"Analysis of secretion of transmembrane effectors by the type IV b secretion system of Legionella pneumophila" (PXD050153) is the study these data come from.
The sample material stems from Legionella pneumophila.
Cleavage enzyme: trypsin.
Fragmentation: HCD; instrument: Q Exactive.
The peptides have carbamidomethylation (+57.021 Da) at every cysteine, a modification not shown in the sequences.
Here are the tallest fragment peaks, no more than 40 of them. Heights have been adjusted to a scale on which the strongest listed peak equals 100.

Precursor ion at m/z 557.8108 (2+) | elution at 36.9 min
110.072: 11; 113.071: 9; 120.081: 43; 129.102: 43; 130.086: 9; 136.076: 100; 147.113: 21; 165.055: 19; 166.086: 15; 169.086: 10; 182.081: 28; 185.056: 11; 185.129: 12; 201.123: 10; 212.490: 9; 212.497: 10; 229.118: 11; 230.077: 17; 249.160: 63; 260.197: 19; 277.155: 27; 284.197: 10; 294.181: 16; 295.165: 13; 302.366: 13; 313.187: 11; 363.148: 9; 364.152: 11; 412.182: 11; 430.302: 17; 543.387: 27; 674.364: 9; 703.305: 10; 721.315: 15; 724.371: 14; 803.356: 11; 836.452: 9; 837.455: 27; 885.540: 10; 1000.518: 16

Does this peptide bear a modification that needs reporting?
None to report.

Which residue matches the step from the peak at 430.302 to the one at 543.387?
Observed difference: 113.085. Matching residue: leucine or isoleucine (L/I). Residue mass: 113.084.

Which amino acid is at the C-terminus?
Lysine (K).

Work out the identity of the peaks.
147.113,y1
260.197,y2
430.302,y4
543.387,y5
885.540,y8
230.077,b2
129.102,y1-H2O
130.086,y1-NH3

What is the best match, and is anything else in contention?
DNDNILAVIK
Certainty: near certain

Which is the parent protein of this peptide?
SDR family NAD(P)-dependent oxidoreductase (O6C86_15475, A0AAP3HFV8), residues 955 to 964; the same sequence is also encoded elsewhere (other genes: 5).

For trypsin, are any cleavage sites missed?
None were missed.

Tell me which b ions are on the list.
b2.